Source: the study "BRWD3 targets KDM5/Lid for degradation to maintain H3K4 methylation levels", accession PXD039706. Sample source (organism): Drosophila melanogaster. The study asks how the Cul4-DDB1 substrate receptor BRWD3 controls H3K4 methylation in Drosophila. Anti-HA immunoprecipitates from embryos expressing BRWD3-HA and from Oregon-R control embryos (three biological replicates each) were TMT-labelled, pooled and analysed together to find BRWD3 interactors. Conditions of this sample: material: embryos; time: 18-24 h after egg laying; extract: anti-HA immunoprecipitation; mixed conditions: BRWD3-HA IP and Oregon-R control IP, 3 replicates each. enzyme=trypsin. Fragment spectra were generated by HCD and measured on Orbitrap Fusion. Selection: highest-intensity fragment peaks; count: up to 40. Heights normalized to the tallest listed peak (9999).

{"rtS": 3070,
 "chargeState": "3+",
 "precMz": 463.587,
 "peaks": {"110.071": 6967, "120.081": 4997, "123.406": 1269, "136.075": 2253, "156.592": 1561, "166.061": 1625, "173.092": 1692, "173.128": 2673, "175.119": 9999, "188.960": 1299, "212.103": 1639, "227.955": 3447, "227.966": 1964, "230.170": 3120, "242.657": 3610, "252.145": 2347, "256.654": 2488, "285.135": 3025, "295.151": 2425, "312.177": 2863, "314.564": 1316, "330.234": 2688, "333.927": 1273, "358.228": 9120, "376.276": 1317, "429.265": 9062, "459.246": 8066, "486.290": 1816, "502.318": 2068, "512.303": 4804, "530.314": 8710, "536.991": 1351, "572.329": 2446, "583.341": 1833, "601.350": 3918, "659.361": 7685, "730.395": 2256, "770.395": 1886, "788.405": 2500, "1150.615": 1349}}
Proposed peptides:
1. (tmt)-QATAESLFHR, 0.99
Elemental formula: C58[13C]4H98N17[15N]O18
Calculated monoisotopic mass: 1387.7411 Da
Share of listed intensity explained: 76%
Bond coverage: 9 of 9
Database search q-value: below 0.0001
Observed mass: 1387.739 Da
Peak identities: 110.071 (immonium H) | 120.081 (immonium F) | 156.592 (y2 2+) | 173.092 (int AT) | 175.119 (y1) | 230.170 (whole tag) | 285.135 (int FH) | 295.151 (y2-NH3) | 312.177 (y2) | 330.234 (a1) | 358.228 (b1) | 429.265 (b2) | 459.246 (y3) | 502.318 (a3) | 512.303 (b3-H2O) | 530.314 (b3) | 572.329 (y4) | 583.341 (b4-H2O) | 601.350 (b4) | 659.361 (y5) | 730.395 (b5) | 770.395 (y6-H2O) | 788.405 (y6)